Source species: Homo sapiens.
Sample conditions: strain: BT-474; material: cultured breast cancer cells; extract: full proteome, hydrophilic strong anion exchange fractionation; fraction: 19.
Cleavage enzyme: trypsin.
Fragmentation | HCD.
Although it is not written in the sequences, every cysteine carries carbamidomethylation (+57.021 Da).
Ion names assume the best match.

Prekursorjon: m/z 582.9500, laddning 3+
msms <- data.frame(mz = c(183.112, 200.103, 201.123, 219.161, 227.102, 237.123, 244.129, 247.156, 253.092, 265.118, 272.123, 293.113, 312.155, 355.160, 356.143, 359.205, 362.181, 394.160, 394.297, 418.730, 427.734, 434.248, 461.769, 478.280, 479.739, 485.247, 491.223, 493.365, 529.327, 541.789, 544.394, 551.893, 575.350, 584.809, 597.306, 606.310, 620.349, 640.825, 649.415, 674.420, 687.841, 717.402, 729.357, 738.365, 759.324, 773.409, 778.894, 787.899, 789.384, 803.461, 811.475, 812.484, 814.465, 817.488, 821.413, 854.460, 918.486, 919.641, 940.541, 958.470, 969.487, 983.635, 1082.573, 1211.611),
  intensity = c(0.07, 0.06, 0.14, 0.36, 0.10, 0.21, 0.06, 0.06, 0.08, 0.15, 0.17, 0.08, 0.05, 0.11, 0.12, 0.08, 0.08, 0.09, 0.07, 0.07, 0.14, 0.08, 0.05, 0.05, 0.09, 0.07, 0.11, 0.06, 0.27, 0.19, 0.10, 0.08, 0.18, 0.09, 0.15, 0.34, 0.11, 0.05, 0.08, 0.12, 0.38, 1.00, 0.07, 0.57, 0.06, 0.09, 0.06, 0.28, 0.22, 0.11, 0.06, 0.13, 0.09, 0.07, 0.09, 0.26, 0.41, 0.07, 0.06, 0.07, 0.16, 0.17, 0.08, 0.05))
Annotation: 620.35 is y5, 717.40 is y6 +P, 359.21 is y6²⁺, 854.46 is y7 +H, 427.73 is y7²⁺, 969.49 is y8 +D, 485.25 is y8²⁺, 1082.57 is y9 +L, 541.79 is y9²⁺, 1211.61 is y10 +E, 606.31 is y10²⁺, 687.84 is y11²⁺ +Y, 738.37 is y12²⁺ +T, 787.90 is y13²⁺ +V, 272.12 is b2 +[+43.0058]-EV, 597.31 is y10-H2O²⁺, 729.36 is y12-H2O²⁺, 778.89 is y13-H2O²⁺, 355.16 is b3-H2O, 244.13 is a2, 183.11 is VT-H2O internal, 201.12 is VT internal, 237.12 is TY-CO internal, 253.09 is DH internal, 265.12 is TY internal, 293.11 is YE internal, 394.16 is TYE internal
Best match: [+43.0058]-EVTYELDHPGFQIR
Confidence in the match: 99%
Modifications: carbamylation on the N-terminus; Chemical formula: C78H115N21O25; Monoisotopic mass: 1745.8373 Da; Precursor mass error: -5.2 ppm; Matched intensity: 56%; Source protein: CCR4-NOT transcription complex subunit 1 (CNOT1, A5YKK6); Order taken from the database: G10-R14